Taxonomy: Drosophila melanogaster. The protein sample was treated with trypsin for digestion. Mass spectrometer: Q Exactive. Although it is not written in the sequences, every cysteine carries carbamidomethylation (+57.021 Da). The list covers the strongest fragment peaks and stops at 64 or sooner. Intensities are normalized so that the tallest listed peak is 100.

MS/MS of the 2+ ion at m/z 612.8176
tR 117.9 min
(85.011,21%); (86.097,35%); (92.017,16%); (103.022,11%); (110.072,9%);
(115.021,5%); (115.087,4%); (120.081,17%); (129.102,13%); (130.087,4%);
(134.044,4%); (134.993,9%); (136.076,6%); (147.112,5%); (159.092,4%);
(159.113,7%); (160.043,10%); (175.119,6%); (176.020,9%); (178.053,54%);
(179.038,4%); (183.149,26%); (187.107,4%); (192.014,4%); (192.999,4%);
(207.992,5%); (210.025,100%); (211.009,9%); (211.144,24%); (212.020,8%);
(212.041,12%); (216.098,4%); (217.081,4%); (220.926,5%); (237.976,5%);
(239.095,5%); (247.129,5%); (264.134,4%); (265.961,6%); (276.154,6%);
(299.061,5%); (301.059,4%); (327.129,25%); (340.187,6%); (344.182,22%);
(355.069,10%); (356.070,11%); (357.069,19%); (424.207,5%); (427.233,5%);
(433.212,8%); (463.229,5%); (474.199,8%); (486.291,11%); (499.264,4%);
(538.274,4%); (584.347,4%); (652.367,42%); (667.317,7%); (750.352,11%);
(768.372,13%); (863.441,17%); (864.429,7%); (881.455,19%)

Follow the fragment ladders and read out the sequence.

The precursor at m/z 612.8176 with charge 2+ has a neutral mass of 1223.621 Da.

y-ion ladder, read starting at the C-terminus, from H2O plus a proton (19.018):
y1 134.044: +115.026 = D
y2 247.129: +113.085 = L/I
y3 344.182: +97.053 = P
The whole peptide (MH+) lies 880.45 above the last y ion, matching a gap that this step does not resolve

Series: b; read from: N-terminus; start: a proton (1.007):
b? 538.274: +537.267 = a gap that this step does not resolve
b? 667.317: +129.043 = E
b? 768.372: +101.055 = T
b? 881.455: +113.083 = L/I
End of the b ladder to MH+ - H2O: 325.16 = a gap that this step does not resolve

So far the sequence reads <gap 537.267>ETLPLD, with masses in place of the unread parts. L = Leu or Ile.

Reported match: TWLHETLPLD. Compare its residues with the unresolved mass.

537.267 Da is TWLH, whose residues add up to 537.270.
Its calculated mass is 1223.619 Da, and the precursor gives 1223.621.

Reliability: very high, 99%
Fragment assignments: 86.097 imm L/I, 344.182 y3, 881.455 b7, 863.441 b7-H2O, 768.372 b6, 750.352 b6-H2O, 110.072 imm H, 667.317 b5, 247.129 y2, 538.274 b4, 159.092 imm W, 134.044 y1